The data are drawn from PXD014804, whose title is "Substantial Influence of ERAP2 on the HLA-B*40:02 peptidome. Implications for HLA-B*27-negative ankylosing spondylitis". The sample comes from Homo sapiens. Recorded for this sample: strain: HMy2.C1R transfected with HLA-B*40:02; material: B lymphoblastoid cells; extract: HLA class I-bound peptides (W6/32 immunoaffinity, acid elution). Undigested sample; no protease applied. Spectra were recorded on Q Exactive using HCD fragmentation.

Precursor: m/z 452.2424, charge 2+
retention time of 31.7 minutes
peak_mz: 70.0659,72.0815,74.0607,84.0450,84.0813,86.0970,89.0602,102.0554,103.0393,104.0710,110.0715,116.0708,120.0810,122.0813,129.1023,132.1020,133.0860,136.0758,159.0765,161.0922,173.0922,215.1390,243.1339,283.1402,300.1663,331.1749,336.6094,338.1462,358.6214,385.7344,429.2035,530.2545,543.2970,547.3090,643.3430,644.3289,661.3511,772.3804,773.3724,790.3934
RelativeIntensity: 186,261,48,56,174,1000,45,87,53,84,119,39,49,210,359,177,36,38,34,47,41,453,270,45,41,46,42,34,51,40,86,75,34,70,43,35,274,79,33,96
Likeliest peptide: LENGKETL (0.50); IENGEKIT (0.45)
Observed mass: 902.470 Da
Assigned peaks for the first candidate: 74.0607: T immonium, 84.0450: E-H2O immonium, 84.0813: K-NH3 immonium, 86.0970: L/I immonium, 102.0554: E immonium, 132.1020: y1, 215.1390: a2, 243.1339: b2, 300.1663: int(NGK), 547.3090: y5, 643.3430: y6-H2O, 644.3289: y6-NH3, 661.3511: y6, 772.3804: b7, 773.3724: y7-NH3, 790.3934: y7